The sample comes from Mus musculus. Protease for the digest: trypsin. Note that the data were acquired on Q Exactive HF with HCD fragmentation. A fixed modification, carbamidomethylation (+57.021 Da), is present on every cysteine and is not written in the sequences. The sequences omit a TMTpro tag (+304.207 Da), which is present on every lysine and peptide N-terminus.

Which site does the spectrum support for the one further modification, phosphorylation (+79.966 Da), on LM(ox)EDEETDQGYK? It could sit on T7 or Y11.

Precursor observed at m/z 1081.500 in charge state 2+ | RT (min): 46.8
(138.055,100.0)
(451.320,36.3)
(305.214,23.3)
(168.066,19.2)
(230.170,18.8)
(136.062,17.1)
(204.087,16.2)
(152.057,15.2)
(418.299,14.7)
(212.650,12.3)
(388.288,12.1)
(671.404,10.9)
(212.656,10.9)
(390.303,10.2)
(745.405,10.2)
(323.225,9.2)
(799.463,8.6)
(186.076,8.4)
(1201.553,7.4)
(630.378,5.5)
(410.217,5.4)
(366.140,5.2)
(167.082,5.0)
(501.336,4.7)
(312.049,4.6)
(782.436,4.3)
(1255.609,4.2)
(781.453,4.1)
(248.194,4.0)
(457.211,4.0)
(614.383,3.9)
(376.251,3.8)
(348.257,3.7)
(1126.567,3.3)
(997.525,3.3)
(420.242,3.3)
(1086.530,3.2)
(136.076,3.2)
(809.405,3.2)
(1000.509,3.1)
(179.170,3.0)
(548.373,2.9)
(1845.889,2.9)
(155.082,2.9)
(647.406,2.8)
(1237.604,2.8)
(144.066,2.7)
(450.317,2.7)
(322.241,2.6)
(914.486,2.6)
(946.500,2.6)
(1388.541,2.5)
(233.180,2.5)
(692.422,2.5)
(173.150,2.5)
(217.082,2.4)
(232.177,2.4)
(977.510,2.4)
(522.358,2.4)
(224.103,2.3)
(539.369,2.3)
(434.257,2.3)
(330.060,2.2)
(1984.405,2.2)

The peptide is LM(ox)EDEET(ph)DQGYK, with the modification on T7. Checked against y2 at 614.383, y3 at 671.404 and y4 at 799.463: T7 fits, no fit for Y11.

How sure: 0.99
Identified fragments: 136.076 is imm Y, 305.214 is intact tag, 390.303 is a1, 418.299 is b1, 451.320 is y1, 501.336 is b2-64, 614.383 is y2, 630.378 is b3-64, 671.404 is y3, 745.405 is b4-64, 781.453 is y4-18, 782.436 is y4-17, 799.463 is y4, 809.405 is b4, 914.486 is y5, 997.525 is y6-98, 1126.567 is y7-98, 1255.609 is y8-98